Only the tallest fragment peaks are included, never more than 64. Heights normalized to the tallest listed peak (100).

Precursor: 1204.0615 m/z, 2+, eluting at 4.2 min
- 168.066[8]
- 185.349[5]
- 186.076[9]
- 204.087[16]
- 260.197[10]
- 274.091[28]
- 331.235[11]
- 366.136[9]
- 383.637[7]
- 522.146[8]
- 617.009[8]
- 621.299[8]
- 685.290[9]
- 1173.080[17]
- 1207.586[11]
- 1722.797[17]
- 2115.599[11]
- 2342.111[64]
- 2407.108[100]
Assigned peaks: p 2407.108 | y14 1722.797 | y10 1207.586 | y3 331.235 | y2 260.197 | b6 685.290 | b6-64 621.299
Assignment: DM[Oxidation]TIAHLC[Carbamidomethyl]EIFEEINEDALK
Probability correct: 60%

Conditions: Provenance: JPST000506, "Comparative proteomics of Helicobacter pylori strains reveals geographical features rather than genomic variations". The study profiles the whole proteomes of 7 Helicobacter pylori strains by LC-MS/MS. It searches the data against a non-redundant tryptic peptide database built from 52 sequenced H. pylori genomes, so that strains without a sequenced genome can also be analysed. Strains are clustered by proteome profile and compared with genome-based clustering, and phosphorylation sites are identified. Sample details: organism: Helicobacter pylori. Digest: trypsin.